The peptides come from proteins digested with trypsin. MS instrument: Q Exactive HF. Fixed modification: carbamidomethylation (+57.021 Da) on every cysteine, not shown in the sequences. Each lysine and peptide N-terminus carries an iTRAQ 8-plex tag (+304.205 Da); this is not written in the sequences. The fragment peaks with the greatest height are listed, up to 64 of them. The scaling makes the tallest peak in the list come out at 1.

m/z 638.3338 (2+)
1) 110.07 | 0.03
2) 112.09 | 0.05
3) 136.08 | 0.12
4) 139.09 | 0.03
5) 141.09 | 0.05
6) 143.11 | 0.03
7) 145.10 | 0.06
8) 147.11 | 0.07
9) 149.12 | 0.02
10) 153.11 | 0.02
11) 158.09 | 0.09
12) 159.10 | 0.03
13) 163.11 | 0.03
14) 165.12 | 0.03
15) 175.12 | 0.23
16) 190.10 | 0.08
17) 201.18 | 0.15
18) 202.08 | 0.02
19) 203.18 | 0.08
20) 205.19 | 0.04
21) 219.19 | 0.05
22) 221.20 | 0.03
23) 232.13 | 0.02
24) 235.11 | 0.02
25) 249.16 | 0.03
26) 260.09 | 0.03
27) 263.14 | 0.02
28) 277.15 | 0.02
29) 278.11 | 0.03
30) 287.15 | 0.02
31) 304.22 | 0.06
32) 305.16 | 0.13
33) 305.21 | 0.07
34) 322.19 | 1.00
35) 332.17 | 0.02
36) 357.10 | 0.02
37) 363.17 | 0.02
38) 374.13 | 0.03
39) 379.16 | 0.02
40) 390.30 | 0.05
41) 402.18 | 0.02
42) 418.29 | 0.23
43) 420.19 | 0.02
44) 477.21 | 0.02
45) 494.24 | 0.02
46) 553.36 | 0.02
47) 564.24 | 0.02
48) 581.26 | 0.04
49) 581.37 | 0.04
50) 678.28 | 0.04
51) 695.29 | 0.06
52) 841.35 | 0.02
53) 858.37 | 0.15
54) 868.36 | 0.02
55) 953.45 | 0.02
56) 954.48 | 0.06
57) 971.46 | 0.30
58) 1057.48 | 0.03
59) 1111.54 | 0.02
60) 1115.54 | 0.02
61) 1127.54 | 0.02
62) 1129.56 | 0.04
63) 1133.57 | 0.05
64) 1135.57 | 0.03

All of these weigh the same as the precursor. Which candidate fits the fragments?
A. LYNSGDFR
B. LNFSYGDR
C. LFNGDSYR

A
The counts of b and y ions that match are 8 for A, 3 for B and 3 for C.

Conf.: near certain, 99%
Peak annotations:
112.09	imm. R-NH3
136.08	imm. Y
158.09	y1-NH3+
175.12	y1+
202.08	internal-NS
260.09	internal-SGD
278.11	internal-YN
305.16	y2-NH3+
322.19	y2+
374.13	internal-NSGD
390.30	a1+
418.29	b1+
420.19	y3-NH3+
477.21	y4-NH3+
494.24	y4+
553.36	a2+
564.24	y5-NH3+
581.26	y5+
581.37	b2+
678.28	y6-NH3+
841.35	y7-NH3+
858.37	y7+
954.48	b6+